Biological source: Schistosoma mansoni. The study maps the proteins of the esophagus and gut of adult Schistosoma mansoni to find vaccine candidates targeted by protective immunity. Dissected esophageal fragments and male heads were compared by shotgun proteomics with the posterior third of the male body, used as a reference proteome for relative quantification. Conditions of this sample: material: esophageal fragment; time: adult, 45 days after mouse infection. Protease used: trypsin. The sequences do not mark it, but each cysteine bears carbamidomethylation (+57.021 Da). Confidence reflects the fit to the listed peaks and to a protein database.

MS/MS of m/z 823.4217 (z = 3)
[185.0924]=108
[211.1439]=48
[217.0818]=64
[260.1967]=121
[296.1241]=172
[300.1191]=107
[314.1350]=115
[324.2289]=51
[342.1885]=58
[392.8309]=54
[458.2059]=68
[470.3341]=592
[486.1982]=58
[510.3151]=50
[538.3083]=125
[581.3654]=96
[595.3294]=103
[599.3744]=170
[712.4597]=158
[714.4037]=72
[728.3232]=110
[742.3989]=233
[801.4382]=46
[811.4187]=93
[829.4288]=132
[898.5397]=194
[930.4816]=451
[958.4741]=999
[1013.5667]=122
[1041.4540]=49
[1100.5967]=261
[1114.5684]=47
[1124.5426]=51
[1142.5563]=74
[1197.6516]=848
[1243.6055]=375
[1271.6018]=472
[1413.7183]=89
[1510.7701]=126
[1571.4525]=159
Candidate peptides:
1) ARNPVGFSEPSEPSDWIEPILK	99%
Calculated mass: 2467.2383 Da | Error: +2.0 ppm | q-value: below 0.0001 | From protein: Titin (A0A5K4F423) | Location: 3495-3516 | Taxon: Schistosoma mansoni | Precursor neutral mass: 2467.243 Da
Assigned peaks:
260.1967,y2 +LK
470.3341,y4 +PI
599.3744,y5 +E
712.4597,y6 +I
898.5397,y7 +W
1013.5667,y8 +D
1100.5967,y9 +S
1197.6516,y10 +P
1413.7183,y12 +SE
1510.7701,y13 +P
342.1885,b3 +ARN
538.3083,b5 +PV
595.3294,b6 +G
742.3989,b7 +F
829.4288,b8 +S
958.4741,b9 +E
1142.5563,b11 +PS
1271.6018,b12 +E
581.3654,y5-H2O
811.4187,b8-H2O
1124.5426,b11-H2O
510.3151,a5
714.4037,a7
801.4382,a8
930.4816,a9
1114.5684,a11
1243.6055,a12
185.0924,internal PS
211.1439,internal PI
217.0818,internal SE
296.1241,internal SEP-H2O
300.1191,internal PSD
314.1350,internal SEP
324.2289,internal PIL
486.1982,internal PSDW
728.3232,internal PSDWIE